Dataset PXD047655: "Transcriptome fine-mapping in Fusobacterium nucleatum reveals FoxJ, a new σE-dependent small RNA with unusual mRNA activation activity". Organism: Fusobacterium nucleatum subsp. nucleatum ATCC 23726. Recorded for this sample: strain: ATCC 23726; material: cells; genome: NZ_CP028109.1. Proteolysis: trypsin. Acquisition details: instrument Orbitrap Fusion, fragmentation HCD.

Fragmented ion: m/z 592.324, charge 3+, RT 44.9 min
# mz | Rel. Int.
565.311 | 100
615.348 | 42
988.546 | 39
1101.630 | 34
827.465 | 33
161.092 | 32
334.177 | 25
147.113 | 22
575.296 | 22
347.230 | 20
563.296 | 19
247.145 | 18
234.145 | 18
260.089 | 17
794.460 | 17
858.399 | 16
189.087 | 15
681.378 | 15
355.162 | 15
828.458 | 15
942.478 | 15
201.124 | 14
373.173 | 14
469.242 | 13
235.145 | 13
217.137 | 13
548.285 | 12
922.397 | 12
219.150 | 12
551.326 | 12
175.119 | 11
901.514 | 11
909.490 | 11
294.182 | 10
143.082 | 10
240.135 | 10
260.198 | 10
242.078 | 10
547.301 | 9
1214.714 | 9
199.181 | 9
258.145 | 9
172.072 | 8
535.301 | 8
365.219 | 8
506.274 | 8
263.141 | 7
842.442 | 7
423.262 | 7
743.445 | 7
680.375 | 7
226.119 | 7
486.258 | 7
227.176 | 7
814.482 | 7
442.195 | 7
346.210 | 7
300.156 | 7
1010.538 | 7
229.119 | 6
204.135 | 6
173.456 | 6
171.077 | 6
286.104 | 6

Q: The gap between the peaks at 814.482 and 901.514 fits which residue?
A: The residue matching the gap of 87.032 is serine (S), residue mass 87.032.

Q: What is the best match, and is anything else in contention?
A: TSDGSLIISSAKPENKK
Probability: 99%

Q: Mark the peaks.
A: 147.113 [y1+], 161.092 [a2+], 171.077 [b2-H2O+], 189.087 [b2+], 240.135 [internal GSL-H2O], 242.078 [internal SDG-H2O], 258.145 [internal GSL], 260.089 [internal SDG], 286.104 [b3-H2O+], 373.173 [internal DGSL], 469.242 [internal KPEN], 486.258 [y9-NH3++], 615.348 [y5+], 743.445 [y6+], 814.482 [y7+], 828.458 [y16-H2O++], 901.514 [y8+], 988.546 [y9+], 1101.630 [y10+], 1214.714 [y11+]

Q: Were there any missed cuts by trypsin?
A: 1 skipped, after K16.

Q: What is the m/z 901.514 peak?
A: Ion: y8+. m/z: 901.514. Corresponds to the last 8 residues (SAKPENKK), charge 1+.